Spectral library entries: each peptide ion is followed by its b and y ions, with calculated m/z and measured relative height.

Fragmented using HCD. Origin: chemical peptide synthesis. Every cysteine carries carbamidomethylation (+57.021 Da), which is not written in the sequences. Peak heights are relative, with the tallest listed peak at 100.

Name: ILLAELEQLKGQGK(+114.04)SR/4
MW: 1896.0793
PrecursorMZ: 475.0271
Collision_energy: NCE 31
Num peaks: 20
175.119 19 y1+
227.175 77 b2+
262.151 10 y2+
340.259 10 b3+
437.746 26 y7++
453.256 5 y11+++
494.288 24 y8++
504.289 4 y3+
540.339 14 b5+
558.318 36 y9++
561.310 18 y4+
622.839 57 y10++
679.381 51 y11++
689.369 10 y5+
743.902 74 y12++
746.390 54 y6+
779.421 100 y13++
835.963 9 y14++
874.485 25 y7+
987.569 7 y8+

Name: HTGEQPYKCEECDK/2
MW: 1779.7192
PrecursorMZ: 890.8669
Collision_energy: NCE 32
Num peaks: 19
239.114 85 b2+
262.140 8 y2+
422.170 34 y3+
425.178 23 b4+
551.213 26 y4+
553.237 67 b5+
680.256 8 y5+
771.814 9 y12++
813.353 10 b7+
817.814 28 b13++
822.337 36 y13++
840.286 29 y6+
968.381 12 y7+
1131.445 8 y8+
1228.497 100 y9+
1230.521 9 b10+
1356.556 9 y10+
1359.563 12 b11+
1643.668 19 y13+

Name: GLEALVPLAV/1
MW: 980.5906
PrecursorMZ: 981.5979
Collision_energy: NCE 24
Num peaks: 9
371.193 6 b4+
399.260 87 y4+
484.277 38 b5+
498.329 10 y5+
583.345 100 b6+
611.413 1 y6+
680.398 3 b7+
793.482 6 b8+
864.519 17 b9+

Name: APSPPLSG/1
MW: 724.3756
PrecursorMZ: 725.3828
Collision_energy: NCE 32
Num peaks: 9
169.097 5 b2+
256.129 4 b3+
353.182 6 b4+
373.208 11 y4+
470.261 100 y5+
557.293 5 y6+
563.319 4 b6+
650.351 3 b7+
654.346 3 y7+

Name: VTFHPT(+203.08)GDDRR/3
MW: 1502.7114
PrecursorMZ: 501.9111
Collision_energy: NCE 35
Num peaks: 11
166.114 19 y2++
175.119 100 y1+
201.123 31 b2+
223.627 70 y3++
331.220 78 y2+
446.247 20 y3+
485.251 30 b4+
510.241 28 y7++
578.771 14 y8++
652.305 6 y9++
702.829 9 y10++

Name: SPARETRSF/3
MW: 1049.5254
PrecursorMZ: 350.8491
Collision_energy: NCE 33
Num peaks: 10
166.086 8 y1+
185.092 2 b2+
253.118 2 y2+
398.209 5 y6++
399.714 5 b7++
409.219 22 y3+
433.728 100 y7++
482.254 64 y8++
510.267 11 y4+
639.310 12 y5+

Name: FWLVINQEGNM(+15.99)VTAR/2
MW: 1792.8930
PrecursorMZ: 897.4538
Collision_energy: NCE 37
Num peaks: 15
175.119 9 y1+
246.156 5 y2+
334.155 100 b2+
347.204 7 y3+
446.272 5 y4+
447.239 33 b3+
546.307 4 b4+
707.350 1 y6+
764.372 8 y7+
893.415 5 y8+
1021.473 4 y9+
1135.516 9 y10+
1248.600 7 y11+
1347.669 2 y12+
1460.753 2 y13+

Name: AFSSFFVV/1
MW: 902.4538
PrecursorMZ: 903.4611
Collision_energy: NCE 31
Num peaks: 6
217.155 21 y2+
219.113 100 b2+
306.145 43 b3+
393.177 45 b4+
540.245 61 b5+
687.314 40 b6+

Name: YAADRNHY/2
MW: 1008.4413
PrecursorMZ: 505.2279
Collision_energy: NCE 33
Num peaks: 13
182.081 11 y1+
235.108 33 b2+
319.140 3 y2+
388.178 17 y6++
414.691 22 b7++
421.172 3 b4+
423.696 47 y7++
589.284 16 y4+
691.316 21 b6+
704.311 18 y5+
775.348 100 y6+
828.375 17 b7+
846.385 70 y7+

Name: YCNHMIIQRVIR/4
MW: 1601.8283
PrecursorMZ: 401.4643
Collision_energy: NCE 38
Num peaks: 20
175.119 61 y1+
272.190 3 y4++
288.105 2 b4++
288.203 11 y2+
324.101 6 b2+
336.219 10 y5++
387.271 19 y3+
389.238 20 y9+++
392.761 37 y6++
438.144 1 b3+
449.303 72 y7++
480.596 2 y11+++
514.823 100 y8++
575.203 3 b4+
583.353 29 y9++
640.374 7 y10++
671.431 2 y5+
784.515 2 y6+
897.599 3 y7+
1028.640 1 y8+

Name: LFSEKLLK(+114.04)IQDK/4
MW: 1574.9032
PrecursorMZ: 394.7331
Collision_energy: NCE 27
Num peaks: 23
147.113 22 y1+
252.145 3 y4++
261.160 23 b2+
262.140 43 y2+
303.168 1 b5++
373.214 5 y5++
390.198 33 y3+
410.247 1 y9+++
429.756 12 y6++
439.258 8 y10+++
486.298 3 y7++
488.280 21 y11+++
503.282 76 y4+
537.321 2 b8++
550.345 37 y8++
605.329 13 b5+
614.867 27 y9++
658.383 100 y10++
718.413 15 b6+
745.420 22 y5+
831.497 2 b7+
858.504 16 y6+
971.588 16 y7+

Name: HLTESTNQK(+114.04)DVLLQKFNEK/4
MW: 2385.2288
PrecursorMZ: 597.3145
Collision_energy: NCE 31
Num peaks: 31
147.113 57 y1+
251.150 88 b2+
276.155 14 y2+
333.184 10 y5++
352.198 20 b3+
390.198 16 y3+
453.756 19 y7++
481.241 51 b4+
492.612 10 y11+++
510.298 19 y8++
535.298 26 y12+++
537.267 48 y4+
559.832 31 y9++
568.273 55 b5+
573.313 12 y13+++
577.283 15 b9++
617.346 100 y10++
634.797 29 b10++
665.362 64 y5+
666.353 34 b16+++
669.320 36 b6+
738.414 98 y11++
740.873 25 b12++
747.382 15 b18+++
750.397 16 y18+++
793.420 90 y6+
802.444 37 y12++
859.465 35 y13++
906.504 55 y7+
911.422 27 b8+
953.505 17 y15++

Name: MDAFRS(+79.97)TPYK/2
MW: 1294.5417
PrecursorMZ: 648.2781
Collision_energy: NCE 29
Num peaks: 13
147.113 100 y1+
247.075 33 b2+
310.176 17 y2+
318.112 20 b3+
407.229 66 y3+
489.726 6 y7++
508.277 15 y4+
525.244 80 y8++
582.758 13 y9++
621.281 16 b5+
1049.482 13 y8+
1149.443 27 b9+
1164.509 5 y9+